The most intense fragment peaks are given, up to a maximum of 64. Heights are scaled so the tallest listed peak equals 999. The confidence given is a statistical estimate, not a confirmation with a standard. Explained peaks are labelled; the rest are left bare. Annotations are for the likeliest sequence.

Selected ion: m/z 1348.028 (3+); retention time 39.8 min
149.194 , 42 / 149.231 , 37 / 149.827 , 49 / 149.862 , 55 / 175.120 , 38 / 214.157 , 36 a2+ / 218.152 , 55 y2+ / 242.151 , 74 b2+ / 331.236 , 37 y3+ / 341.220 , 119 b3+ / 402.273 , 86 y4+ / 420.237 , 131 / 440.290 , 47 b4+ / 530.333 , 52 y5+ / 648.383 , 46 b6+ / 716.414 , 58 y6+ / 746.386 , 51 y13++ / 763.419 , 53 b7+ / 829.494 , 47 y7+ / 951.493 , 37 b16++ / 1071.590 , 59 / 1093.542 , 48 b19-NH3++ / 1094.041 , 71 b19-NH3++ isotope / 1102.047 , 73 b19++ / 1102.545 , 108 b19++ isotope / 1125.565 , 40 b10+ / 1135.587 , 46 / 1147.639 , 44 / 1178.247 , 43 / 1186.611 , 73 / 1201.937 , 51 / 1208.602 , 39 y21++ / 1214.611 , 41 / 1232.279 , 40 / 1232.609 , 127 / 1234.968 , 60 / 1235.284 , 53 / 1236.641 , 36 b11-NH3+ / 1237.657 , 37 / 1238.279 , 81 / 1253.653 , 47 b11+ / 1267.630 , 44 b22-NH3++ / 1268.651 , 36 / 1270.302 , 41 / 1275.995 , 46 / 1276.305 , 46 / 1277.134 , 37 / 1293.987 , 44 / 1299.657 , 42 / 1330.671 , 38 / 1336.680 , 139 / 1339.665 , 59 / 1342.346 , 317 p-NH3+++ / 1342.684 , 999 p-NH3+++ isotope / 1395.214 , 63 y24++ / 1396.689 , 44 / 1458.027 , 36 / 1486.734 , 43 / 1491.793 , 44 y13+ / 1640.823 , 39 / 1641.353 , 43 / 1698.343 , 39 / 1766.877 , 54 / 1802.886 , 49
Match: QLVVAHDTNFKPFEFKGEDGKYTGFDIELWQAIAK
Probability correct: 0.99
Runners-up: n/a
Mods: none
Chemical formula: C189H277N45O54
Calculated mass: 4041.0313 Da
From protein: Glutamine ABC transporter, periplasmic glutamine-binding protein (glnH, Q72FV6)
Protein positions: 25-59
Organism: Nitratidesulfovibrio vulgaris
Measured neutral mass: 4041.062 Da
Residues whose order the peaks leave open: Q1-L2, A5-H6, T8-F10, P12-E14, F15-K16, G17-D19, G20-Y22, T23-E28, A34-K35

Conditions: The study covers Nitratidesulfovibrio vulgaris str. Hildenborough and Methanococcus maripaludis S2. Proteolytic enzyme: trypsin. Spectra were acquired by HCD fragmentation; the instrument was Orbitrap Exploris 480.